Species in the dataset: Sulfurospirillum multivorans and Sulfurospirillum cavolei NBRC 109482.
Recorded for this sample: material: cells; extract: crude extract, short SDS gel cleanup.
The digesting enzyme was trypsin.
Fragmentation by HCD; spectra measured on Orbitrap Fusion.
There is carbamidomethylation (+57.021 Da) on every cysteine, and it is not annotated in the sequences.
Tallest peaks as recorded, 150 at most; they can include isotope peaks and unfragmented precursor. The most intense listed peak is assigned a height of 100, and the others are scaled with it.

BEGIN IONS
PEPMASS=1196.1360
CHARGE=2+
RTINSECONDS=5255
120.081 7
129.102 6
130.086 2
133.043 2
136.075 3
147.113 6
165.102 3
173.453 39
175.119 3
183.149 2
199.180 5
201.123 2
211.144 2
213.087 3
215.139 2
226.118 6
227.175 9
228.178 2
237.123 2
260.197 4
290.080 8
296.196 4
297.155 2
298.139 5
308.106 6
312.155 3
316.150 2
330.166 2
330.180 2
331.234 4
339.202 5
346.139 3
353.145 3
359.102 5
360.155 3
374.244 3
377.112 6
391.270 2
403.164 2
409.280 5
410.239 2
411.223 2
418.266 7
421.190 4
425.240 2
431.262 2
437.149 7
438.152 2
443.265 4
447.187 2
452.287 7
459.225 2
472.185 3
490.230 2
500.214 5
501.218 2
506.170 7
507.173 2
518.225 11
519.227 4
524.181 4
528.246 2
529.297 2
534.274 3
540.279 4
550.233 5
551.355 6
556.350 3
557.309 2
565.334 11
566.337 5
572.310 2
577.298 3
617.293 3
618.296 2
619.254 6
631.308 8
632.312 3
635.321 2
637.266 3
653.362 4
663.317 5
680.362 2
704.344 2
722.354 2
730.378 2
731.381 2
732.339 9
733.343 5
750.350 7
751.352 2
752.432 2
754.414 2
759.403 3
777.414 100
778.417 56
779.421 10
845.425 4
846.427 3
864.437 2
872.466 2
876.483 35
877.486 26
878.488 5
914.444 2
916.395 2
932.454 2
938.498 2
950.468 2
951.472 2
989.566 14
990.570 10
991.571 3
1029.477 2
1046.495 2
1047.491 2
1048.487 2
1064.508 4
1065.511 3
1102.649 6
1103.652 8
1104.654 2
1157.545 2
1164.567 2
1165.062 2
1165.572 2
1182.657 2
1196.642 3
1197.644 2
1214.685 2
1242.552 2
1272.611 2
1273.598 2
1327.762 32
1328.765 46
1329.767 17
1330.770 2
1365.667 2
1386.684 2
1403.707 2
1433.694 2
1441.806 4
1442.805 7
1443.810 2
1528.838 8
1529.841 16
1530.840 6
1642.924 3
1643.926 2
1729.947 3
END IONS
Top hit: LLFCESISNPQLIVPDFSAIK, probability 99%
Elemental formula: C110H175N25O32S
Matched intensity: 72%
Bond coverage: 18 of 20
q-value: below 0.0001
Protein match: O-acetylhomoserine aminocarboxypropyltransferase (SMUL_3094, A0AA86AR99)
Observed mass: 2390.257 Da
Order not fixed by the main ion series: P10-Q11
Fragment matches: y1 = 147.11, y2 = 260.20, y3 = 331.23, y4 = 418.27, y5 = 565.33, y6 = 680.36, y7 = 777.41, y8 = 876.48, y9 = 989.57, y10 = 1102.65, y12 = 1327.76, y13 = 1441.81, y14 = 1528.84, b2 = 227.18, b3 = 374.24, b4 = 534.27, b5 = 663.32, b6 = 750.35, b8 = 950.47, b9 = 1064.51, y1-H2O = 129.10, y1-NH3 = 130.09, y7-H2O = 759.40, b6-H2O = 732.34, b7-H2O = 845.43, b8-H2O = 932.45, b9-H2O = 1046.50, a2 = 199.18, a5 = 635.32, a6 = 722.35, internal SI = 201.12, internal PD = 213.09, internal PQ = 226.12, internal CE = 290.08, internal FC = 308.11, internal VPD = 312.16, internal ESI = 330.17, internal PQL = 339.20, internal CES-H2O = 359.10, internal PDF = 360.16, internal CES = 377.11, internal LFC = 421.19, internal IVPD = 425.24, internal FCE = 437.15, internal PDFS = 447.19, internal PQLI = 452.29, internal VPDF = 459.23, internal PDFSA = 518.23, internal FCES = 524.18, internal LFCE = 550.23, internal PQLIV = 551.36, internal PDFSAI = 631.31, immonium F = 120.08, immonium C(cam) = 133.04, b2 iso1 = 228.18, internal FCE iso1 = 438.15, internal PDFSA iso1 = 519.23, y5 iso1 = 566.34, internal PDFSAI iso1 = 632.31, b6-H2O iso1 = 733.34, b6 iso1 = 751.35, y7 iso1 = 778.42, y7 iso2 = 779.42, b7-H2O iso1 = 846.43, y8 iso1 = 877.49, y8 iso2 = 878.49, b8 iso1 = 951.47, y9 iso1 = 990.57, y9 iso2 = 991.57, b9-H2O iso1 = 1047.49, b9-H2O iso2 = 1048.49, b9 iso1 = 1065.51, y10 iso1 = 1103.65, y10 iso2 = 1104.65, y12 iso1 = 1328.77, y12 iso2 = 1329.77, y12 iso3 = 1330.77